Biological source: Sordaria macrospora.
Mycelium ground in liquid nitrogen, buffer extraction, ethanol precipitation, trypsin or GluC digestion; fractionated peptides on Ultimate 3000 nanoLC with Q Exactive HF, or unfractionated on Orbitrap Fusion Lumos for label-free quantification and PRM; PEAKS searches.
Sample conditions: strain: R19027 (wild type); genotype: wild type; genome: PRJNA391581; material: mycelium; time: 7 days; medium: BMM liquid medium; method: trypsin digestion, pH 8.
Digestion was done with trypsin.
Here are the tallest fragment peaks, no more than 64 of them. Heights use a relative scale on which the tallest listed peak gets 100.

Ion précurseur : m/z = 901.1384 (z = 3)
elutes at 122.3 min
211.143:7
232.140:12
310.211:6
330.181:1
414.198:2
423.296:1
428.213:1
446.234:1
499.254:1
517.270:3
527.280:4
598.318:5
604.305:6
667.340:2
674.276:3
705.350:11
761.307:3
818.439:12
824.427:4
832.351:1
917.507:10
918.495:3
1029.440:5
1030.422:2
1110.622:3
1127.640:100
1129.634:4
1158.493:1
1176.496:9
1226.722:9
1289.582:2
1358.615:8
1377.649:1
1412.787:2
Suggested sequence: VADQLASN(+0.98)GGDFLSVVPIVLTSAVDGR
Chance of being right: 90%
Competing matches: n/a
Formula: C118H193N31O41
Calculated monoisotopic mass: 2700.3970 Da
Intensity explained: 91%
Bonds covered: 15 of 26
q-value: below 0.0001
Taxon: Sordaria macrospora
Measured neutral mass: 2700.393 Da
Peak labels:
211.143:7 = PI internal
232.140:12 = y2
310.211:6 = VPI internal
330.181:1 = unknown
414.198:2 = b4
423.296:1 = PIVL internal
428.213:1 = ADQL internal
446.234:1 = y4
499.254:1 = y5-H2O
517.270:3 = y5
527.280:4 = b5
598.318:5 = b6
604.305:6 = y6
667.340:2 = b7-H2O
674.276:3 = unknown
705.350:11 = y7
761.307:3 = unknown
818.439:12 = y8
824.427:4 = unknown
832.351:1 = unknown
917.507:10 = y9
918.495:3 = unknown
1029.440:5 = b11
1030.422:2 = unknown
1110.622:3 = y11-NH3
1127.640:100 = y11
1129.634:4 = unknown
1158.493:1 = b12-H2O
1176.496:9 = b12
1226.722:9 = y12
1289.582:2 = b13
1358.615:8 = b14-H2O
1377.649:1 = unknown
1412.787:2 = y14